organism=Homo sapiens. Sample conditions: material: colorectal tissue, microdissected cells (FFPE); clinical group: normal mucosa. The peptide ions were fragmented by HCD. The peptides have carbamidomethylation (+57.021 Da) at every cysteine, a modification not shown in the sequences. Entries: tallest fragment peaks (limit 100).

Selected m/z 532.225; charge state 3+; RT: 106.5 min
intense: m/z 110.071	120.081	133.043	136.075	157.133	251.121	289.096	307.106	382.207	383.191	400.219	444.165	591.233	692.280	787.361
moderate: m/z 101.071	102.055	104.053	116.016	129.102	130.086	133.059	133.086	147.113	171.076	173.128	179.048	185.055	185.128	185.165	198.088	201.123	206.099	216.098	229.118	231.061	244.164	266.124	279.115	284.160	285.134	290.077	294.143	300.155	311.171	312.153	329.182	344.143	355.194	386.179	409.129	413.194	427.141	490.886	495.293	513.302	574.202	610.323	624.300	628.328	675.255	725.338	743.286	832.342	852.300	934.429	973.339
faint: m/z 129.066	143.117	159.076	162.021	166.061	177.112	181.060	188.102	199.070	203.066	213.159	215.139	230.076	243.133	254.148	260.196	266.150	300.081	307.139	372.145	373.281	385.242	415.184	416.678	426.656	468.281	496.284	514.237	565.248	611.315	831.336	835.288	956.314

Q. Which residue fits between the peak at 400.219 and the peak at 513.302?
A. Here the gap is 113.083, a match for leucine or isoleucine (L/I) with its residue mass of 113.084.

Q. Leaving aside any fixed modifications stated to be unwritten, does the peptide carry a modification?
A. None to report.

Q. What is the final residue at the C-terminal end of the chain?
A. C (cysteine).

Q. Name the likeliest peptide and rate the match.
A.
1. QSIAIDDCTFHQC [0.99]

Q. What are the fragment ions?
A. 179.048 is y1 | 307.106 is y2 | 444.165 is y3 | 591.233 is y4 | 692.280 is y5 | 426.656 is y6^2 | 216.098 is b2 | 329.182 is b3 | 400.219 is b4 | 513.302 is b5 | 628.328 is b6 | 289.096 is y2-H2O | 290.077 is y2-NH3 | 427.141 is y3-NH3 | 574.202 is y4-NH3 | 675.255 is y5-NH3 | 835.288 is y6-NH3 | 198.088 is b2-H2O | 199.070 is b2-NH3 | 311.171 is b3-H2O | 312.153 is b3-NH3 | 382.207 is b4-H2O | 383.191 is b4-NH3 | 495.293 is b5-H2O | 610.323 is b6-H2O | 725.338 is b7-H2O | 101.071 is a1 | 188.102 is a2 | 157.133 is int. IA-CO | 173.128 is int. SI-CO | 185.128 is int. IA | 201.123 is int. SI | 203.066 is int. DD-CO | 229.118 is int. ID | 231.061 is int. DD | 266.124 is int. HQ | 285.134 is int. FH | 300.155 is int. AID | 344.143 is int. IDD | 385.242 is int. SIAI | 386.179 is int. TFH | 413.194 is int. FHQ | 415.184 is int. AIDD | 514.237 is int. TFHQ | 110.071 is imm H | 120.081 is imm F | 133.043 is imm C(cam)